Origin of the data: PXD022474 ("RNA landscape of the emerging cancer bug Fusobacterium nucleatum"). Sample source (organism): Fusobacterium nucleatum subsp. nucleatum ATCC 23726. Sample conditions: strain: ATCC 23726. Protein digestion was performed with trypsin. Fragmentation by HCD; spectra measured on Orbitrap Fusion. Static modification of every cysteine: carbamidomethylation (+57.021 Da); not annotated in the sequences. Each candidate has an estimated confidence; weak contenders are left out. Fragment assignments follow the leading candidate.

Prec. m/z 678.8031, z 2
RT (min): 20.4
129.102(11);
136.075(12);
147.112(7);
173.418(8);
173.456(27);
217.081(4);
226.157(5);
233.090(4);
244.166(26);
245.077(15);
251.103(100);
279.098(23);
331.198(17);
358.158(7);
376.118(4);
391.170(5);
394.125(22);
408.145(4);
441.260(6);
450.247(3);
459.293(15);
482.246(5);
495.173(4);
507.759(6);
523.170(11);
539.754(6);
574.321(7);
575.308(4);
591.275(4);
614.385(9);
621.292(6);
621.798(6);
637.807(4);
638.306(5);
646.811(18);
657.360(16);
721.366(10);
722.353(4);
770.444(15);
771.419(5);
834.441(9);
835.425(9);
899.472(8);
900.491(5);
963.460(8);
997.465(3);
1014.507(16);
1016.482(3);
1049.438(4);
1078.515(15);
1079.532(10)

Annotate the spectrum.
  147.11 y1
  244.17 y2
  331.20 y3
  459.29 y4
  574.32 y5
  834.44 y7
  482.25 y8++
  1078.52 y9
  539.75 y9++
  621.29 y10++
  279.10 b2
  394.13 b3
  523.17 b4
  129.10 y1-H2O
  226.16 y2-H2O
  657.36 y6-CH4SO
  770.44 y7-CH4SO
  450.25 y8-CH4SO++
  1014.51 y9-CH4SO
  507.76 y9-CH4SO++
  376.12 b3-H2O
  1049.44 b9-CH4SO
  251.10 a2
  495.17 a4
  217.08 internal-DE-CO
  245.08 internal-DE
  136.08 immonium Y
  621.80 y10++ 13C

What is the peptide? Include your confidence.
DYDELM(ox)DKSPK [99%]

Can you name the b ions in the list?
b2, b3 and b4.

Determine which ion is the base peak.
Identity of m/z 251.103: a2 - the first 2 residues (DY), charge 1+, minus CO.

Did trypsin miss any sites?
1: after K8.